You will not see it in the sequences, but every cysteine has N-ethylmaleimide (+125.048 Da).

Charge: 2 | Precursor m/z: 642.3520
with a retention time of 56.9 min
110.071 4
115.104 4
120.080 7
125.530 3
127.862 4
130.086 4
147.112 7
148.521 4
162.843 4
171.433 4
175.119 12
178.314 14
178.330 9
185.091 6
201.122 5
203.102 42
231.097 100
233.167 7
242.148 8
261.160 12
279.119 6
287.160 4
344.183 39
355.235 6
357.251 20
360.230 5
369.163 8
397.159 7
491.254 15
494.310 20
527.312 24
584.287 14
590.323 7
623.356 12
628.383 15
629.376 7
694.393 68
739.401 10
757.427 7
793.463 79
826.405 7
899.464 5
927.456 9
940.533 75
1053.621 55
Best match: TELFVAEHPIK
Estimated confidence: 99%
PTMs: none; Explained intensity: 79%; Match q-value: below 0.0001; Precursor neutral mass: 1282.689 Da
Peak assignments: y1 at 147.112 | y3 at 357.251 | y4 at 494.310 | y5 at 623.356 | y6 at 694.393 | y7 at 793.463 | y8 at 940.533 | y9 at 1053.621 | y9²⁺ at 527.312 | b2 at 231.097 | b3 at 344.183 | b4 at 491.254 | b5 at 590.323 | b8 at 927.456 | y1-NH3 at 130.086 | a2 at 203.102 | a8 at 899.464 | internal LF-CO at 233.167 | internal LF at 261.160 | internal LFV at 360.230 | immonium H at 110.071 | immonium F at 120.080

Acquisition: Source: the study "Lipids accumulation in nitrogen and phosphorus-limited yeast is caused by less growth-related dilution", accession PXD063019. Species listed for the study: Yarrowia lipolytica and Rhodotorula toruloides. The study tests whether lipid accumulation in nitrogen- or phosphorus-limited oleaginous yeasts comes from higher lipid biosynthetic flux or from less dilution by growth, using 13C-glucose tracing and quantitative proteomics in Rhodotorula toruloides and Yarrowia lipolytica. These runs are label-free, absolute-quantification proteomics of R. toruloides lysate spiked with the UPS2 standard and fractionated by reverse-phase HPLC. Sample details: strain: IFO0880; material: cells; method: label-free data-dependent acquisition, Orbitrap Fusion Lumos. Digested with trypsin. These are HCD spectra.